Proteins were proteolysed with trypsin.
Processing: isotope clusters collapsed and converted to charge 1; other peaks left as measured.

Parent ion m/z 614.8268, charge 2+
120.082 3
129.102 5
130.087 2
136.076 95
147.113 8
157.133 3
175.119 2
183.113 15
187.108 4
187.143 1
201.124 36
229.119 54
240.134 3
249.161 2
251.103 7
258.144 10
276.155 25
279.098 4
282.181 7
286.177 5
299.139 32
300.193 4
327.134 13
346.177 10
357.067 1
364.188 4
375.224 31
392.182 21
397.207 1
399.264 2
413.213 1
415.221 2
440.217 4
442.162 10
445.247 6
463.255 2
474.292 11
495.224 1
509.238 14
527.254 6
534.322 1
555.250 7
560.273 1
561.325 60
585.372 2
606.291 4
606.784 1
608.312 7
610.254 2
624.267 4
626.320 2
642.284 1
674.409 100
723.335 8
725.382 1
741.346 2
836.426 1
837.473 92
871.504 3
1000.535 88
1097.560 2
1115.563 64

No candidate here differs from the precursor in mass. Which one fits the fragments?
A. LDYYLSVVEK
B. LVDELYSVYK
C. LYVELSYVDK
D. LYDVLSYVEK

(A)
How many b and y ions does each candidate match? 12 for A, 2 for B, 2 for C and 6 for D.

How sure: 99%
Explained peaks: {"y6": 674.41, "imm Y": 136.08, "y7": 837.47, "y8": 1000.54, "y9": 1115.56, "y5": 561.33, "b2": 229.12, "a2": 201.12, "internal-YY-CO": 299.14, "y3": 375.22, "y2": 276.16, "b3": 392.18, "internal-YY": 327.13, "y4": 474.29, "y2-H2O": 258.14, "internal-DYY": 442.16, "y1": 147.11, "b4": 555.25, "internal-DY-CO": 251.10, "internal-LSV-H2O": 282.18, "a4": 527.25, "internal-SVV": 286.18, "y1-H2O": 129.10, "a3": 364.19, "internal-LSV": 300.19, "internal-DY": 279.10, "internal-YYL": 440.22, "internal-SV": 187.11, "y1-NH3": 130.09, "internal-YLSV": 463.26, "y9-H2O": 1097.56, "internal-SVVE": 415.22, "b7-H2O": 836.43}